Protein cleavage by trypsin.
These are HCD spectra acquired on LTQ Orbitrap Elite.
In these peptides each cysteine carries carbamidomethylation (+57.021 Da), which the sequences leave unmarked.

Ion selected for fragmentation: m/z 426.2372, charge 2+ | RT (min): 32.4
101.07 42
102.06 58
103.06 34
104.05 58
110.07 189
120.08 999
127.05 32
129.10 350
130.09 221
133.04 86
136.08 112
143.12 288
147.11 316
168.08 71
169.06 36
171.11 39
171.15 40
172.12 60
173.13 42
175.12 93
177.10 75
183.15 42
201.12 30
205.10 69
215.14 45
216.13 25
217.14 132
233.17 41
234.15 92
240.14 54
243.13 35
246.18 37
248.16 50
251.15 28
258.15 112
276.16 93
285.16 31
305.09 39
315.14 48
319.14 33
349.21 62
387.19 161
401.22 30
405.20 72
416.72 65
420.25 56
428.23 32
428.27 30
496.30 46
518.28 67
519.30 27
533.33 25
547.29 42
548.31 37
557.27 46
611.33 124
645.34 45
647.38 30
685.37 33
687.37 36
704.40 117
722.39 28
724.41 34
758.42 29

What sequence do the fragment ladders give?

With a charge of 2+, the precursor at m/z 426.2372 amounts to 850.460 Da as a neutral molecule.

y-ion ladder, read starting at the C-terminus, from H2O plus a proton (19.018):
y1 147.11: +128.09 = K
y2 248.16: +101.05 = T
y3 349.21: +101.05 = T
y4 420.25: +71.04 = A
y5 533.33: +113.08 = L/I
y6 647.38: +114.05 = N
y7 704.40: +57.02 = G
Going from the last y ion to the whole peptide (MH+): 147.07 = F

Start at 1.007 (a proton) and follow the b series from the N-terminus:
b2 205.10: +204.09 = possibly F + G (order not shown)
b3 319.14: +114.04 = N

The peptide comes out as FGNLATTK, calculated mass 850.455 Da. Note that the steps do not separate L from I.

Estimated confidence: firm, 99%
Marked peaks:
120.08,imm(F)
129.10,y1-H2O
147.11,y1
130.09,y1-NH3
704.40,y7
177.10,a2
205.10,b2
349.21,y3
420.25,y4
248.16,y2
687.37,y7-NH3
319.14,b3
285.16,int GNL
647.38,y6
533.33,y5